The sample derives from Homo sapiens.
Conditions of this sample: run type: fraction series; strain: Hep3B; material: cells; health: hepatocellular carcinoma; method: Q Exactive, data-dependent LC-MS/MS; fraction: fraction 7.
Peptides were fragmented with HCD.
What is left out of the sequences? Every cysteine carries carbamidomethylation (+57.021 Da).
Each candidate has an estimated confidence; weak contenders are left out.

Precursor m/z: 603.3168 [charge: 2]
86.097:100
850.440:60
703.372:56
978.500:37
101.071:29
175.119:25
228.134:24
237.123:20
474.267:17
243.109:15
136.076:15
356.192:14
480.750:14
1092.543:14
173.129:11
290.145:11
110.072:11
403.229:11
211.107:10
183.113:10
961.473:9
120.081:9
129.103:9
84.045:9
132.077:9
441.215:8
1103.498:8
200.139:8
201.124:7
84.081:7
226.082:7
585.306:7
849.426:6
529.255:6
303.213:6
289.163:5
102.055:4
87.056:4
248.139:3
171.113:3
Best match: INQFTQALDR [0.99]
Elemental formula: C52H84N16O17
Precursor mass error: -0.8 ppm
Cleavages seen: 8 of 9
From protein: Large ribosomal subunit protein eL8 (RPL7A, P62424)
Residues: 80-89
Taxon: Homo sapiens
Precursor neutral mass: 1204.619 Da
Peak labels: 86.097 (L/I immonium); 850.440 (y7+); 703.372 (y6+); 978.500 (y8+); 101.071 (Q immonium); 175.119 (y1+); 228.134 (b2+); 474.267 (y4+); 243.109 (int NQ); 356.192 (b3+); 480.750 (y8-H2O++); 1092.543 (y9+); 290.145 (y2+); 403.229 (y3+); 211.107 (b2-NH3+); 961.473 (y8-NH3+); 120.081 (F immonium); 84.045 (Q-NH3 immonium); 200.139 (a2+); 87.056 (N immonium)